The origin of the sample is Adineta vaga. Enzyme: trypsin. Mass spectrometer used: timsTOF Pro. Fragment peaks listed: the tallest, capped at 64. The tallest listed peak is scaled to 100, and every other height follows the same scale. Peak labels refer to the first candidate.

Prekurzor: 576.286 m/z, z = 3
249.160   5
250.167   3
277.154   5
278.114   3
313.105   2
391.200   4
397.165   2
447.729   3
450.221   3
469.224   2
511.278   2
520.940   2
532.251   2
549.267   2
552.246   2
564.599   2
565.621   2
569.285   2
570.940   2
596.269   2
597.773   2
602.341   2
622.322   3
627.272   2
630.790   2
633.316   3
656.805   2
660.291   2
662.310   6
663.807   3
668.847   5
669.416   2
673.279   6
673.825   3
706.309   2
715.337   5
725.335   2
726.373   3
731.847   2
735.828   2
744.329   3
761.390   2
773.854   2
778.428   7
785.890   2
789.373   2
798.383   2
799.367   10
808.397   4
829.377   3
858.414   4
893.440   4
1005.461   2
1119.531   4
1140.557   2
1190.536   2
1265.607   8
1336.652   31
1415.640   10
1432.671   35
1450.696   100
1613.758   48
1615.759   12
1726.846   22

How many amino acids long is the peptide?
14 residues in total.

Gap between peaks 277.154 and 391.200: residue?
Gap 114.046: asparagine (N), residue mass 114.043.

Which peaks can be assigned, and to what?
622.322  y5
778.428  y6
893.440  y7
511.278  y8++
1265.607  y10
633.316  y10++
1336.652  y11
1450.696  y12
1613.758  y13
277.154  b2
391.200  b3
706.309  b6
761.390  y6-NH3
1119.531  y9-NH3
1432.671  y12-H2O
798.383  y13-H2O++
725.335  b12-NH3++
249.160  a2
1726.846  p
278.114  int. YN
532.251  int. DRPY

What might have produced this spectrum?
LYNAEDKDRPYTNK, almost certain

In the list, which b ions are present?
b2, b3 and b6.

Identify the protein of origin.
Protein kinase domain-containing protein (QVE165_LOCUS7043, A0A813WB27, Adineta steineri), residues 501 to 514 (shared; other genes: 4).

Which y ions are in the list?
y5, y6, y7, y8, y10, y11, y12 and y13.